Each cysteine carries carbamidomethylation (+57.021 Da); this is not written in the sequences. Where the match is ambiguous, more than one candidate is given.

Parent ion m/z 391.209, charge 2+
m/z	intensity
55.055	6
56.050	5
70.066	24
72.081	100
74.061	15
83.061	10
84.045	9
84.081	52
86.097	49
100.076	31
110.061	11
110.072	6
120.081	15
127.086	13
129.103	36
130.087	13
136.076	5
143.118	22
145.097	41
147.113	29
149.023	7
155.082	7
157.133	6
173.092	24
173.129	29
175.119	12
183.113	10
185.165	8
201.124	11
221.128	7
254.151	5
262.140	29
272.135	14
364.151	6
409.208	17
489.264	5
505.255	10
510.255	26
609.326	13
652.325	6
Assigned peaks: 147.113 [y1 +K], 262.140 [y2 +D], 409.208 [y3 +F], 510.255 [y4 +T], 609.326 [y5 +V], 173.092 [b2 +AT], 129.103 [y1-18], 130.087 [y1-17], 155.082 [b2-18], 254.151 [b3-18], 145.097 [a2], 173.129 [internal TV-28], 183.113 [internal TV-18], 201.124 [internal TV], 364.151 [internal TFD], 72.081 [imm V], 74.061 [imm T], 84.081 [imm K-17], 120.081 [imm F]
Rank 1: ATVTFDK (99%)
Modified residues: none
Chemical formula: C35H56N8O12
Calculated mass: 780.4018 Da
Intensity explained: 64%
Cleavages seen: 5 of 6
Source protein: Sn-glycerol-3-phosphate ABC transporter ATP-binding protein UgpC (ugpC, A0ABY6I7G6)
Position in protein: 2-8
Measured neutral mass: 780.403 Da
Residues the ladder does not order: A1-T2

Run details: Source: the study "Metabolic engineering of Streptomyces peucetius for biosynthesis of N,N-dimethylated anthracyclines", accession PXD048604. The sample comes from Streptomyces peucetius subsp. caesius. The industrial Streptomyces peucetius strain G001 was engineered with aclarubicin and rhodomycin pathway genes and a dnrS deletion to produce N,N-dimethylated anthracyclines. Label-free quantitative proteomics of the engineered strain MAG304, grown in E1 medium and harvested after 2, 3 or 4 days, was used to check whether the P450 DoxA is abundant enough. The protease here was trypsin. Peptides were fragmented with HCD and the spectra were recorded on Q Exactive HF.